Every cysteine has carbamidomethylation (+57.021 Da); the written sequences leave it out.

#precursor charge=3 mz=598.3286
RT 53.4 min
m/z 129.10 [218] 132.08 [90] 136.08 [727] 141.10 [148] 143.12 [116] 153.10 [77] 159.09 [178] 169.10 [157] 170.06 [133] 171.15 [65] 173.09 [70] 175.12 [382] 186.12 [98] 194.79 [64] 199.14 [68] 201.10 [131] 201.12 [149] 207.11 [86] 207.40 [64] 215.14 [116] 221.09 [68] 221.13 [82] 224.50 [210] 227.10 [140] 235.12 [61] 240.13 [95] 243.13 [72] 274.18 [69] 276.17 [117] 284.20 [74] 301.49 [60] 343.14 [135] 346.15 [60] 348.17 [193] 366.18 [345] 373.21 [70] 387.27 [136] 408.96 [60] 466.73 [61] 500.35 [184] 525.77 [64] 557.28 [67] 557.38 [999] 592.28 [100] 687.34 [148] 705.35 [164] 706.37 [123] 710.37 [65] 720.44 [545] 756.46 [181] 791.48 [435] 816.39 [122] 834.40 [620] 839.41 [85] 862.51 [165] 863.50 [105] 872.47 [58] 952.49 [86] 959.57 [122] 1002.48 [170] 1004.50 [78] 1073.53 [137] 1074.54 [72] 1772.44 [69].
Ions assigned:
| m/z | ion |
|---|---|
| 175.12 | y1 +R |
| 274.18 | y2 +V |
| 387.27 | y3 +L |
| 500.35 | y4 +L |
| 557.38 | y5 +G |
| 720.44 | y6 +Y |
| 791.48 | y7 +A |
| 862.51 | y8 +A |
| 959.57 | y9 +P |
| 366.18 | b3 +EVH |
| 592.28 | b5 +PE |
| 705.35 | b6 +L |
| 834.40 | b7 +E |
| 1002.48 | b9 +PA |
| 1073.53 | b10 +A |
| 348.17 | b3-H2O |
| 687.34 | b6-H2O |
| 816.39 | b7-H2O |
| 201.12 | a2 |
| 141.10 | internal PA-CO |
| 169.10 | internal PA |
| 215.14 | internal EL-CO |
| 221.09 | internal YG |
| 227.10 | internal PE |
| 235.12 | internal HP |
| 240.13 | internal PAA |
| 243.13 | internal EL |
| 284.20 | internal GLL |
| 136.08 | imm Y |
Assignment: EVHPELEPAAYGLLVR
Certainty: secure
Modified residues: none | Molecular formula: C82H129N21O24 | Calculated monoisotopic mass: 1791.9519 Da | Mass error: +6.7 ppm | Share of listed intensity explained: 67% | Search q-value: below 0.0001 | Neutral mass: 1791.964 Da | Stretches of unproven order: E1-H3, P4-E5

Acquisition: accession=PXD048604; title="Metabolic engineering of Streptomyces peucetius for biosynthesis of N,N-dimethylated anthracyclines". Species of origin: Streptomyces peucetius subsp. caesius. Proteins were cut into peptides with trypsin. Acquired on Q Exactive HF with HCD.